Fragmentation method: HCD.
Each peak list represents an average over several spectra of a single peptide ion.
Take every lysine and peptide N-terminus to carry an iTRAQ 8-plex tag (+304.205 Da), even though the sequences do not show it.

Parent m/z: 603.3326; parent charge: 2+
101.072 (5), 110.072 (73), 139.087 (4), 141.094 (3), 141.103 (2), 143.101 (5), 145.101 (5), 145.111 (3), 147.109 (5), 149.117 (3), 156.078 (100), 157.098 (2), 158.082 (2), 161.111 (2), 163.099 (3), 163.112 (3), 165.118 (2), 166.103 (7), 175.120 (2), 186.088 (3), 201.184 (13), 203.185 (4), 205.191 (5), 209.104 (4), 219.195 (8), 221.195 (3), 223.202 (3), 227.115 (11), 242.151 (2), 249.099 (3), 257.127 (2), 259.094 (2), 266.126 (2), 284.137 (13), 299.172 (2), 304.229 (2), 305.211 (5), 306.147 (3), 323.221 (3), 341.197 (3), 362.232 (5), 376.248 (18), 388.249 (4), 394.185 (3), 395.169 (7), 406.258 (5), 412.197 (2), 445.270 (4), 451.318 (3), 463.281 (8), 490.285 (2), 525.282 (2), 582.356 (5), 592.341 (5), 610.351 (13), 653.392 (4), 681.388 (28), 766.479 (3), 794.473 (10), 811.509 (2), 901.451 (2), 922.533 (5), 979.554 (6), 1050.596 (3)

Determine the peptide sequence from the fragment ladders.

The 2+ precursor at m/z 603.3326 corresponds to a neutral mass of 1204.651 Da.

y ladder (C-terminus first), start = water + proton (19.018):
y1 156.078: +137.060 = H
y2 227.115: +71.037 = A
y3 284.137: +57.022 = G
y4 412.197: +128.060 = Q
y5 525.282: +113.085 = L/I
Mass difference, last y ion to MH+: 680.38 = an unassigned stretch

Here is the b series, read from the N-terminus and starting from a proton (1.007):
b1 376.248: +375.241 = A with the terminal +304.21
b2 463.281: +87.033 = S
b3 610.351: +147.070 = F
b4 681.388: +71.037 = A
b5 794.473: +113.085 = L/I
b6 922.533: +128.060 = Q
b7 979.554: +57.021 = G
b8 1050.596: +71.042 = A
Gap between the last b ion and the whole peptide (MH+, less water): 137.05 = H

With a calculated mass of 1204.651 Da, ASFALQGAH is the matched peptide. The steps do not tell L from I, so the letters chosen there are not shown by the ladders.

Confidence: near certain
Fragment matches:
156.078 → y1
227.115 → y2
284.137 → y3
412.197 → y4
525.282 → y5
376.248 → b1
463.281 → b2
610.351 → b3
681.388 → b4
794.473 → b5
922.533 → b6
979.554 → b7
1050.596 → b8
209.104 → y2-H2O
266.126 → y3-H2O
394.185 → y4-H2O
395.169 → y4-NH3
445.270 → b2-H2O
592.341 → b3-H2O
582.356 → a3
653.392 → a4
766.479 → a5
186.088 → QG internal
242.151 → LQ internal
257.127 → QGA internal
299.172 → LQG internal
306.147 → SFA internal
101.072 → imm(Q)
110.072 → imm(H)
305.211 → whole tag